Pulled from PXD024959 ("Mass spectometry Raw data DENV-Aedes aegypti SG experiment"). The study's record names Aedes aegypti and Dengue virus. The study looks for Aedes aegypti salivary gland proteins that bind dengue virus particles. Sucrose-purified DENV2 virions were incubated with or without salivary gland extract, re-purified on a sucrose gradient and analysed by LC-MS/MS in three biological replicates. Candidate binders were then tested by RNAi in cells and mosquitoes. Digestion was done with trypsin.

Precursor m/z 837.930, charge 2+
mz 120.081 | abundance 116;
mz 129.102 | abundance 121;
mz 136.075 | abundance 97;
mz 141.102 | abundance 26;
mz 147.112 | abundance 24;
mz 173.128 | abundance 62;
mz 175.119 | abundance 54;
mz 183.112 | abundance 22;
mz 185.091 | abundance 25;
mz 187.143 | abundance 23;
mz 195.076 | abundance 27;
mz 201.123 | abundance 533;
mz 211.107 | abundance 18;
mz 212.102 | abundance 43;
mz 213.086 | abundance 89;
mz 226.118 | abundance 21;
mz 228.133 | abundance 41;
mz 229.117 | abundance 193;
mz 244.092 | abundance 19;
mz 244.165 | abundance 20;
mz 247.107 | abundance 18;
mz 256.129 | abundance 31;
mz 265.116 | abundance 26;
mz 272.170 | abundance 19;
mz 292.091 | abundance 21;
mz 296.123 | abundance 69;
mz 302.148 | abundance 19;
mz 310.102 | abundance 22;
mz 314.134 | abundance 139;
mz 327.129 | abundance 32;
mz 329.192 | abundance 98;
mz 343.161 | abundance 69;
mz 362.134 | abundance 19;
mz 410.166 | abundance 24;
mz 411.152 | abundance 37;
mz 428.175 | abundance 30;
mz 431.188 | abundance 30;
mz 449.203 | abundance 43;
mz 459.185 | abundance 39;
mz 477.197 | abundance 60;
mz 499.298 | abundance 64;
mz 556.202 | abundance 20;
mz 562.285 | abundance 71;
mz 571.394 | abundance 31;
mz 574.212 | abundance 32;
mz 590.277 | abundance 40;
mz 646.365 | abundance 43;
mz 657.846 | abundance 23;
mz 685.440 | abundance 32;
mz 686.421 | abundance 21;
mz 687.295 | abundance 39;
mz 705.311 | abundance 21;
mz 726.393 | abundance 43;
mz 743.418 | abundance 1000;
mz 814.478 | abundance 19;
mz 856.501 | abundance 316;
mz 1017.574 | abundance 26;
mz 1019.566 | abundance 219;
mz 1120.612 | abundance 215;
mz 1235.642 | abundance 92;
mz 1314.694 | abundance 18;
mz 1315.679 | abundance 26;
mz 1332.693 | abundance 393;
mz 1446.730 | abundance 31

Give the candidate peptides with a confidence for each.
1. N(+0.98)INPDTYLPFGIGPR [85%]
2. NIN(+0.98)PDTYLPFGIGPR [10%]
Positional isomers that this scan does not fully resolve.

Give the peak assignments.
743.418: y7; 201.123: a2; 1332.693: y12; 856.501: y8; 1019.566: y9; 1120.612: y10; 229.117: b2; 314.134: PDT internal; 120.081: imm(F); 329.192: y3; 136.075: imm(Y); 1235.642: y11; 213.086: PD internal; 296.123: PDT-18 internal; 343.161: b3; 499.298: y5; 477.197: PDTY internal; 175.119: y1; 646.365: y6; 212.102: NP internal; 726.393: y7-17; 228.133: IN internal; 590.277: PDTYL internal; 327.129: NPD internal; 1446.730: y13; 428.175: NPDT internal; 265.116: TY internal; 185.091: PD-28 internal; 657.846: y12-18^2; 302.148: PFG internal; 272.170: y2; 247.107: TY-18 internal; 211.107: b2-18

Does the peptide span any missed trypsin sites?
No.

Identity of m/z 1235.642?
The ion y11 accounts for m/z 1235.642: the last 11 residues (DTYLPFGIGPR), charge 1+.

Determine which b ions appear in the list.
b2 and b3.

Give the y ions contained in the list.
y1, y2, y3, y5, y6, y7, y8, y9, y10, y11, y12 and y13.